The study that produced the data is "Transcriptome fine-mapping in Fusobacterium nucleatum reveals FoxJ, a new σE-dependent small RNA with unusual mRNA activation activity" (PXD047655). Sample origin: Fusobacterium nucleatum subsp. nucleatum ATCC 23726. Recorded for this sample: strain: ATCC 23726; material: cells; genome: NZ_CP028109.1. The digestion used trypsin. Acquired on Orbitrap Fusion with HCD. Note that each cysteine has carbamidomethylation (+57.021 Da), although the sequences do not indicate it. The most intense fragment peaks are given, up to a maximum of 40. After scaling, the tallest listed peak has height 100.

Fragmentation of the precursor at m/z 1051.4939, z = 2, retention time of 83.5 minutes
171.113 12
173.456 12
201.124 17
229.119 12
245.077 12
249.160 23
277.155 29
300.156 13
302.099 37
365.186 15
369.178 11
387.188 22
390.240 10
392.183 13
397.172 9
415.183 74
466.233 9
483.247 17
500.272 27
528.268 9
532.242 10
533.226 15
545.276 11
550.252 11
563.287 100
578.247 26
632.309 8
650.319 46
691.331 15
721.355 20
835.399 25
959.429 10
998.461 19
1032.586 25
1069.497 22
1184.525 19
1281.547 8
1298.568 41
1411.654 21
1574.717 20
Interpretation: IGEDIYINDAYNASPTSMK
Certainty: 0.99
Modifications: none
Elemental formula: C91H140N22O33S
Monoisotopic mass: 2100.9674 Da
Error: +2.8 ppm
Share of listed intensity explained: 84%
Cleavages seen: 15 of 18
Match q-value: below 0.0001
Source protein: UDP-N-acetylmuramoyl-tripeptide--D-alanyl-D-alanine ligase (murF, D5RBB5)
Species: Fusobacterium nucleatum
Order not shown by the fragments: I1-G2, S17-K19
Peak identities: 171.113 [b2], 201.124 [int. DI-CO], 229.119 [int. DI], 245.077 [int. ED], 249.160 [int. IY-CO], 277.155 [int. IY], 300.156 [b3], 302.099 [int. GED], 365.186 [y3], 387.188 [a4], 390.240 [int. IYI], 392.183 [int. DIY], 397.172 [b4-H2O], 415.183 [b4], 466.233 [y4], 500.272 [a5], 528.268 [b5], 545.276 [y5-H2O], 563.287 [y5], 632.309 [y6-H2O], 650.319 [y6], 691.331 [b6], 721.355 [y7], 835.399 [y8], 998.461 [y9], 1069.497 [y10], 1184.525 [y11], 1281.547 [y12-NH3], 1298.568 [y12], 1411.654 [y13], 1574.717 [y14]